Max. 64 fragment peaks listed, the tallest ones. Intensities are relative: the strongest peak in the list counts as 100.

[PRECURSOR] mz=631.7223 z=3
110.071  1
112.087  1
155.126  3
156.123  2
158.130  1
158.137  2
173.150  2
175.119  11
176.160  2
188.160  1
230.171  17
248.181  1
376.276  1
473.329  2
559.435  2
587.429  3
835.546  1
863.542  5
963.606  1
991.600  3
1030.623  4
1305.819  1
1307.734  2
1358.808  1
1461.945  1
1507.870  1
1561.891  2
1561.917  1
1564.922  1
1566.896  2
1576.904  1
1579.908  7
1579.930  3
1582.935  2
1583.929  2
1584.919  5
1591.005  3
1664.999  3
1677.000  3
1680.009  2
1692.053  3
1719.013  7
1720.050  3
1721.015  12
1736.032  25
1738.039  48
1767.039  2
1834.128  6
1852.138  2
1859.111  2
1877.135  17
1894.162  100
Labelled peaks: [(230.171, "cleaved tag"), (175.119, "y1"), (863.542, "b3"), (1030.623, "y6"), (587.429, "b1"), (991.600, "b4"), (559.435, "a1"), (835.546, "a3"), (112.087, "imm(R-NH3)"), (963.606, "a4"), (1461.945, "b6")]
Best match: [+229.1629]-K[+229.1629]FEQLK[+229.1629]QER [highly likely, 90%]
Modified residues: a TMT 6/10/11-plex tag on the N-terminus, a TMT 6/10/11-plex tag on K1 and a TMT 6/10/11-plex tag on K6; Elemental formula: C77[13C]12H148N19[15N]3O22; Monoisotopic mass: 1892.1452 Da; Precursor mass error: -0.1 ppm; Explained intensity: 15%; Protein: Polyadenylate-binding protein 4 (PABPC4, Q13310); Residues whose order the peaks leave open: F2-E3, L5-K6, Q7-E8

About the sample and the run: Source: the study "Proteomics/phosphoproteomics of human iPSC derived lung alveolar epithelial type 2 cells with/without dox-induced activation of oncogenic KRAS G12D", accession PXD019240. This sample is of Homo sapiens origin. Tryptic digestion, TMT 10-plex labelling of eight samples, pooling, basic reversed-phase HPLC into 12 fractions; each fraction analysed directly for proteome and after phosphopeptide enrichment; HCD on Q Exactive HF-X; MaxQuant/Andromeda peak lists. Conditions of this sample: strain: iPSC line with NKX2-1 GFP and SFTPC tdTomato reporters; material: iPSC-derived alveolar epithelial type 2 cells; genotype: doxycycline-inducible KRAS G12D in AAVS1; extract: whole proteome; tmt mix: doxycycline vs vehicle. Proteins were digested with trypsin. MS/MS acquired on Q Exactive HF-X. Processing: isotope clusters collapsed and converted to charge 1; other peaks left as measured.